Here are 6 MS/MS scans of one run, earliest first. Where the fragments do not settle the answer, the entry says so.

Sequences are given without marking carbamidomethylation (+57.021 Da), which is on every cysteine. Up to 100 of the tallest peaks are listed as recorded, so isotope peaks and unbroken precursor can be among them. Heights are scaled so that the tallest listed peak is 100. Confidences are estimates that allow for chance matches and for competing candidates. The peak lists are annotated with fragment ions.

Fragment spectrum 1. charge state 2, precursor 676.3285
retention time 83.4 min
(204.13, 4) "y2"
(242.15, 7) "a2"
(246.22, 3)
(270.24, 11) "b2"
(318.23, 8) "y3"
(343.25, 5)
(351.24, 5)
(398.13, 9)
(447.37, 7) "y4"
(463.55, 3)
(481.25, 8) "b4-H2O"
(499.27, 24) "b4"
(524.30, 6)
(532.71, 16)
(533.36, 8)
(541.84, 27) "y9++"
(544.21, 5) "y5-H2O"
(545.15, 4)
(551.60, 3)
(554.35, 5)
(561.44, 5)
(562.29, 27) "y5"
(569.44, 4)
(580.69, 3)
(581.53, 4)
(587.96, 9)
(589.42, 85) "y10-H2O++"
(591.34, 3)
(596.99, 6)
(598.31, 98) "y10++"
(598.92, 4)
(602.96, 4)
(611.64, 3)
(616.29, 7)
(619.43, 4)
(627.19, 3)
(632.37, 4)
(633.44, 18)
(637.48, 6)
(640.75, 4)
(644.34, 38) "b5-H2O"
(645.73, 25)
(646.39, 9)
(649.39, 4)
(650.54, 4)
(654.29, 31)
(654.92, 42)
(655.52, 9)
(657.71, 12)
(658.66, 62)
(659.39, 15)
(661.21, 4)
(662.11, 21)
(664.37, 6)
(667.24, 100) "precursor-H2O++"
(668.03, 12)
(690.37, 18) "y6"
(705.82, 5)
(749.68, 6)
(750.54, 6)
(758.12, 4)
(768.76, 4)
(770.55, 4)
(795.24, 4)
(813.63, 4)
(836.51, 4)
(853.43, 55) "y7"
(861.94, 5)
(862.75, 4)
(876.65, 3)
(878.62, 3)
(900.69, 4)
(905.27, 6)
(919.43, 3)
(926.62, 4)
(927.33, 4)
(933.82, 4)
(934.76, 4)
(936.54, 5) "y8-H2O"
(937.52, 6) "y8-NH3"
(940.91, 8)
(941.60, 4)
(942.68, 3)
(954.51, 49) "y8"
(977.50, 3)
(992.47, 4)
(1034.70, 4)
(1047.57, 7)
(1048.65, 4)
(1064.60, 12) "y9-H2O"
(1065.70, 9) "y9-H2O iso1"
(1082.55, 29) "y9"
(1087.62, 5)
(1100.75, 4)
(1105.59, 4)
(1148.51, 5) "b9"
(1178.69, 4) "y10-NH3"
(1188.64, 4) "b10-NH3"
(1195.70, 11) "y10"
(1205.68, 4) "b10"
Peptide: [+43.0058]-IIQTYQDENGK (prob. 0.85)
Error: +0.7 ppm; Order not fixed by the main ion series: none

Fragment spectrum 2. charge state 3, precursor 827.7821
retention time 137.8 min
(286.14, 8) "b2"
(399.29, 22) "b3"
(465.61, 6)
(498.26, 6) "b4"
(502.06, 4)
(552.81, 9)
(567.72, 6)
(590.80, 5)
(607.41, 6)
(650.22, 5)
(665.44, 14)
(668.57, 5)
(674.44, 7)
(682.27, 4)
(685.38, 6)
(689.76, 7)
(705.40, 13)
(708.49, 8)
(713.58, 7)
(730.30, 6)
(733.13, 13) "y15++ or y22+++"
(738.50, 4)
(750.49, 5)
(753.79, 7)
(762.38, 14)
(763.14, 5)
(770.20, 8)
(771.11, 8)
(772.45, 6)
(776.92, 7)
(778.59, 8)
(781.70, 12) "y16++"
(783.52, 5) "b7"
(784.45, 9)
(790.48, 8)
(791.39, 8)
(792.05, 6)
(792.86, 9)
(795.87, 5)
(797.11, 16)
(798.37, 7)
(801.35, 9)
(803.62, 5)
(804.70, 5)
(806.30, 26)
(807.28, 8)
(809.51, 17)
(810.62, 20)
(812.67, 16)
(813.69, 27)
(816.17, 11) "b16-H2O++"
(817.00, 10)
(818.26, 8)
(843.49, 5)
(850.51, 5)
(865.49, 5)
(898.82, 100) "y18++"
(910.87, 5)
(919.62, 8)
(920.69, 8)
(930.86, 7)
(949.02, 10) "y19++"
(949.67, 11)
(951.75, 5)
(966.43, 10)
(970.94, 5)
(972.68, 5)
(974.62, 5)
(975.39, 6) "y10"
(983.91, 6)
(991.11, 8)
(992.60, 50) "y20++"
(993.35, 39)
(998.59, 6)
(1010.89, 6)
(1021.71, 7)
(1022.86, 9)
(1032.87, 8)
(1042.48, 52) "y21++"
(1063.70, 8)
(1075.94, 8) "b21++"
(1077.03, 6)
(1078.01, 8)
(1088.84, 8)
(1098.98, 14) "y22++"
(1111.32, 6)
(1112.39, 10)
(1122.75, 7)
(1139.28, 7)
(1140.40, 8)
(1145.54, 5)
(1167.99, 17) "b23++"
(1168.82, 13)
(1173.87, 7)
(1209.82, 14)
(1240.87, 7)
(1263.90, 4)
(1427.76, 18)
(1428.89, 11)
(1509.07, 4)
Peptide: [+43.0058]-EIIVSTPHPTAAFVAARAGSMAIK (prob. 0.85)
Error: +1.4 ppm; Order not fixed by the main ion series: E1-I2, P9-V14, A15-M21, A22-I23

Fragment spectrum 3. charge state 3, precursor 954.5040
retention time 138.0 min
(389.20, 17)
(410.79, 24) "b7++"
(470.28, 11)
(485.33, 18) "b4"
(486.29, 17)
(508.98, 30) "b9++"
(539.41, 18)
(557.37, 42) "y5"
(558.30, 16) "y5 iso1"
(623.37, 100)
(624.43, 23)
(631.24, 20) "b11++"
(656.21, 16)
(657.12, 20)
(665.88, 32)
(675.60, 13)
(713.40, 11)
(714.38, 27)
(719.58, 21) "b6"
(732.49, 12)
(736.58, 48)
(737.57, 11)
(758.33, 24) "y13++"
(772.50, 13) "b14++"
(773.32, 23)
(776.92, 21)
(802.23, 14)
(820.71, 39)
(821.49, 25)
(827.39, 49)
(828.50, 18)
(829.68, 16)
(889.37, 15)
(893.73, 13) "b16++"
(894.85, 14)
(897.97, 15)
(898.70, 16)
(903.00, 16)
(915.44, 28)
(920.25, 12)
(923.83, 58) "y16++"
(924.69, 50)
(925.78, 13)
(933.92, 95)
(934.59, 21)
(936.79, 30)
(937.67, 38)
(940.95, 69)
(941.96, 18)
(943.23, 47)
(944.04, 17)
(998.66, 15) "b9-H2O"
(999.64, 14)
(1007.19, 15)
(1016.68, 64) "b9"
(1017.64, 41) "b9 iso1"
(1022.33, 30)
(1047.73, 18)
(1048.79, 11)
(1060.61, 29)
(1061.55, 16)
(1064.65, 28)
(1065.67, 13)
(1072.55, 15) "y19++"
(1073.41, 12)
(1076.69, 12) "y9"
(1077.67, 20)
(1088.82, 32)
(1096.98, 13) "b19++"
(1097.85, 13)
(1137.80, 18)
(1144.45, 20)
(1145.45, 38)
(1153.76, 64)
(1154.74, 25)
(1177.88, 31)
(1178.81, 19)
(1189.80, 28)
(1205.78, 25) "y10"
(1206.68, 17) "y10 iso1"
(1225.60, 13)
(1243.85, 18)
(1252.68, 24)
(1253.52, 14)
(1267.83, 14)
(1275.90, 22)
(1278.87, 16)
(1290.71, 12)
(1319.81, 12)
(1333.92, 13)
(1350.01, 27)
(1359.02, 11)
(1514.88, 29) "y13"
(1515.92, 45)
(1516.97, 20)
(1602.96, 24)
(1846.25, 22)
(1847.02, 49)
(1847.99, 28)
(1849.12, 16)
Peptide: [+43.0058]-RITAPHTPVPFSPVLEDQYLPTPDK (prob. 0.35)

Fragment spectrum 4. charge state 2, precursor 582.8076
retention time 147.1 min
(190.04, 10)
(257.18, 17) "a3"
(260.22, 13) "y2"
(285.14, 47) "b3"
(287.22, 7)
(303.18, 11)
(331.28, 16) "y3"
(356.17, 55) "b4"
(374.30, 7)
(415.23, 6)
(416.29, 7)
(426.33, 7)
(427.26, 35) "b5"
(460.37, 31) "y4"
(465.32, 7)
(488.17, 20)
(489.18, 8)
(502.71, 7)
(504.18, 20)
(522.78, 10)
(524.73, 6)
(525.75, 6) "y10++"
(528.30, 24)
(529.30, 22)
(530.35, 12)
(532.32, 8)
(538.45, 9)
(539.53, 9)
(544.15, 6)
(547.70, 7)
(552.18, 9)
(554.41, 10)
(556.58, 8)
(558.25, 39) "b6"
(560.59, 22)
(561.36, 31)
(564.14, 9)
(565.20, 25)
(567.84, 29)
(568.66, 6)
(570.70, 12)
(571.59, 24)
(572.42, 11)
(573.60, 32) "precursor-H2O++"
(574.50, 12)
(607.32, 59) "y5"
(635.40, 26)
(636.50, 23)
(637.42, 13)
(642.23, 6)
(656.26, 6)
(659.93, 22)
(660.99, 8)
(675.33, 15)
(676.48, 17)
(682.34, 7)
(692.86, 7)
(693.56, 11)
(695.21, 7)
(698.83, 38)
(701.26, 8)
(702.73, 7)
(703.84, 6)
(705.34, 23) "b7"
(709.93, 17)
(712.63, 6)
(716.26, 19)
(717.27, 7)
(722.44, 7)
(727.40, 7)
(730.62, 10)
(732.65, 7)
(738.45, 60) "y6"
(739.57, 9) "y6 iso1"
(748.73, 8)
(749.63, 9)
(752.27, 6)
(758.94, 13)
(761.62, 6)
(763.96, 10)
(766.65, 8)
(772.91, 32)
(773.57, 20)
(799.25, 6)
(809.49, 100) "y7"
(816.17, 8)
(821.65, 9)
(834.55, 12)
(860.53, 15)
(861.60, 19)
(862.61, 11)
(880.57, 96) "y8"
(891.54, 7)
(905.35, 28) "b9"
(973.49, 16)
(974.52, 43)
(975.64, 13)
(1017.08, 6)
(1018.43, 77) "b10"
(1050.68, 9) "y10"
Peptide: [+43.0058]-AGLAAMFEAIK (prob. 0.90)
Error: -0.2 ppm; Order not fixed by the main ion series: G2-L3

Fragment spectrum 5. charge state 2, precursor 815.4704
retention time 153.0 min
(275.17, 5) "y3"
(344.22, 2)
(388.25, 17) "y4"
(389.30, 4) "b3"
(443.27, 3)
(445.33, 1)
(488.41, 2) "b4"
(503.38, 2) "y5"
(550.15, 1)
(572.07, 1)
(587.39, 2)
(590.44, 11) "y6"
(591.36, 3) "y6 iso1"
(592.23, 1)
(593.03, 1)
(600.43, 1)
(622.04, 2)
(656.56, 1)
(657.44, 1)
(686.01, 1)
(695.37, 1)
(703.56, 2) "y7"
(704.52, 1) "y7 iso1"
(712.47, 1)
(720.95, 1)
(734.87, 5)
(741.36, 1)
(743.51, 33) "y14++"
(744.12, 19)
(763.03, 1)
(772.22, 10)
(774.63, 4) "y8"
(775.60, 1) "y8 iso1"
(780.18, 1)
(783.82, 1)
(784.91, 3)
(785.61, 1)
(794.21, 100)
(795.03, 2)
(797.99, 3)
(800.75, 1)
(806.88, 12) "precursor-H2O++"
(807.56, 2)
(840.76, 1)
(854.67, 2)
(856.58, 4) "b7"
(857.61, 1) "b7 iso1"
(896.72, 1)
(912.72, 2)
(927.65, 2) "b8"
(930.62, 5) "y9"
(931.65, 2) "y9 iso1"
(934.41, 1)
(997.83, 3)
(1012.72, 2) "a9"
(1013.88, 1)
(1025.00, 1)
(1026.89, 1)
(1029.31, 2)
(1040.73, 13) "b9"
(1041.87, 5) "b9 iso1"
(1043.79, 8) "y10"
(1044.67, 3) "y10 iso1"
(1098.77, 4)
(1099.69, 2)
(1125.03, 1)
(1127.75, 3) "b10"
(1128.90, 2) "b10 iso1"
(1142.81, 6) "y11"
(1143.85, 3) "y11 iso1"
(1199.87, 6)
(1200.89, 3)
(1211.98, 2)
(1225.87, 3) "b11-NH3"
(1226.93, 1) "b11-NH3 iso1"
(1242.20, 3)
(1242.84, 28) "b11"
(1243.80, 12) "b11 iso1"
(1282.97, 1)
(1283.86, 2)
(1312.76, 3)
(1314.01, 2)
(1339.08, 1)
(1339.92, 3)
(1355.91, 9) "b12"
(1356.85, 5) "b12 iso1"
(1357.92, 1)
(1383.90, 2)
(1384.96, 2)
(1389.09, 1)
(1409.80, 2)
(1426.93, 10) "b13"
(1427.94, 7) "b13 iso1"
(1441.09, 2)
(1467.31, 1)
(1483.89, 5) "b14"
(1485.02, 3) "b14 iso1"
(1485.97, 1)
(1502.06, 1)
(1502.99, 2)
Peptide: [+43.0058]-TPFVVIRALSDIAGK (prob. 0.90)
Error: +0.8 ppm; Order not fixed by the main ion series: P2-F3

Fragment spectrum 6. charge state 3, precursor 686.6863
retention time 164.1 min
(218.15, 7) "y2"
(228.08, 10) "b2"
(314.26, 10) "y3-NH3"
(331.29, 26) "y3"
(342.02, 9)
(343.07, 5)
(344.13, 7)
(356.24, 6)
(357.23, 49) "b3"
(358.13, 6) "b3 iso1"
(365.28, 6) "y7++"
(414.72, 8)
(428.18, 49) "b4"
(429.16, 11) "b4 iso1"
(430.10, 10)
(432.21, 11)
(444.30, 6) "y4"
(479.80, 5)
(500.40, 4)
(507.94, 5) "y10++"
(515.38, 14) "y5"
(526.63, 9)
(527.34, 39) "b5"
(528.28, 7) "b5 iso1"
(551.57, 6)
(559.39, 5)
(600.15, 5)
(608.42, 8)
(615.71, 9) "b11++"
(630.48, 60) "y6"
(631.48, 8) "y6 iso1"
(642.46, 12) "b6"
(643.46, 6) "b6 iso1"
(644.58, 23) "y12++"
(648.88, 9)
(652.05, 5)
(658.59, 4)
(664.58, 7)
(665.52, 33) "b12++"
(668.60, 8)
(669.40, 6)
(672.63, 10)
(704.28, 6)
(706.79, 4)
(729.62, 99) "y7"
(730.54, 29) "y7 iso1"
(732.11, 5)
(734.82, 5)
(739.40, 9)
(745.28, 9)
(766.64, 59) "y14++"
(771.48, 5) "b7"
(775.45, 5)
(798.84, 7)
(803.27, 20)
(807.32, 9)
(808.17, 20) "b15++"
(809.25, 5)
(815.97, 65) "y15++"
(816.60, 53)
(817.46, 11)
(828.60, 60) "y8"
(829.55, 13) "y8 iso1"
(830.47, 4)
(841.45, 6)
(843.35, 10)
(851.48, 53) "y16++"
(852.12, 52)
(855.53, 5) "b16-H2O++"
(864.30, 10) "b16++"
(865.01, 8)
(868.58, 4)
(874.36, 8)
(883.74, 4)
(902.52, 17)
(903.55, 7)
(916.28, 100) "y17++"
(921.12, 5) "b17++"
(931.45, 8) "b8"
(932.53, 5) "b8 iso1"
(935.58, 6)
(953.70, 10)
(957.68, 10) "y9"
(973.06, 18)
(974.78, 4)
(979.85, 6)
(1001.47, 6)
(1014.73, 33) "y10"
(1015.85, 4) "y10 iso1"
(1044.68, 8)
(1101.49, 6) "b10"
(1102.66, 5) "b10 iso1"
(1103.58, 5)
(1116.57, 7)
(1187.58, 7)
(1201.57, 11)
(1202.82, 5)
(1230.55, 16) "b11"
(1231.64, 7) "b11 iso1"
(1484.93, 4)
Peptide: [+43.0058]-AIEAVDECLGEVVDAILAK (prob. 0.85)
Error: +1.0 ppm; Order not fixed by the main ion series: A1-I2, A18-K19

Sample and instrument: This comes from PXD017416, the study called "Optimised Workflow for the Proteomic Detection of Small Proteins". Sample origin: Bacillus subtilis subsp. subtilis str. 168. Cells sonicated; optional small-protein enrichment on 8.5 nm pore styrene-divinylbenzene resin; TCEP/iodoacetamide; digestion with trypsin, Lys-C or Arg-C (RapiGest in main experiment); C18 tips; nanoLC C18 20 cm; top20 CID on Orbitrap Elite or top10 HCD on Q Exactive. Sample details: strain: 168 trp+; material: cells; extract: Lys-C digest; method: LTQ Orbitrap Elite, CID. The digesting enzyme was trypsin. The data were collected using CID fragmentation. Fragment tolerance: 0.5 m/z.